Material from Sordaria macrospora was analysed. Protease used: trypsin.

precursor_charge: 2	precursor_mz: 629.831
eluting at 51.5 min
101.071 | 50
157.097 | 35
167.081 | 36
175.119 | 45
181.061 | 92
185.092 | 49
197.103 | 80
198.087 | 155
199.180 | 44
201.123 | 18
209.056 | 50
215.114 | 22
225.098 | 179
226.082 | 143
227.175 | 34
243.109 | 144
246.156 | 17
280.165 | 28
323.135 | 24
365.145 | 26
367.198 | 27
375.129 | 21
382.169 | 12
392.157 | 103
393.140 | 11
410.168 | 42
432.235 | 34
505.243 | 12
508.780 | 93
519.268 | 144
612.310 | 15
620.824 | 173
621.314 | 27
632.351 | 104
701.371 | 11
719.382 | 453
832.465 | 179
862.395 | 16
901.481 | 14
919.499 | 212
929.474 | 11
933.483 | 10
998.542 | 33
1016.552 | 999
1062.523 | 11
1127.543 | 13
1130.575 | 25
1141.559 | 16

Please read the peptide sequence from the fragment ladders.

The precursor has m/z 629.831 and charge 2+, which gives a neutral mass of 1257.647 Da.

y series, read from the C-terminus, beginning at water plus a proton (19.018):
y1 175.119: +156.101 = R
y2 246.156: +71.037 = A
y3 432.235: +186.079 = W
y4 519.268: +87.033 = S
y5 632.351: +113.083 = L/I
y6 719.382: +87.031 = S
y7 832.465: +113.083 = L/I
y8 919.499: +87.034 = S
y9 1016.552: +97.053 = P
What is left from the last y ion to MH+: 242.10 = a gap that could be N + Q

The steps fix [242.10 Da]PSLSLSWAR, where a mass stands for residues that they leave open. I and L are not distinguished.

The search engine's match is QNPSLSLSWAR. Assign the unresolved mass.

QN accounts for the 242.10 gap (calc. 242.102).
Total: 1257.647 Da calculated, 1257.647 Da from the precursor.

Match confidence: firm
Annotation: 1016.552 (y9), 719.382 (y6), 919.499 (y8), 832.465 (y7), 225.098 (b2-H2O), 620.824 (precursor-H2O^2), 243.109 (b2), 519.268 (y4), 226.082 (b2-NH3), 632.351 (y5), 508.780 (y9^2), 101.071 (a1), 185.092 (int PS), 175.119 (y1), 410.168 (b4-NH3), 167.081 (int PS-H2O), 157.097 (int PS-CO), 432.235 (y3), 998.542 (y9-H2O), 621.314 (precursor-NH3^2), 323.135 (b3-NH3), 215.114 (a2), 201.123 (int SL), 246.156 (y2), 901.481 (y8-H2O), 701.371 (y6-H2O)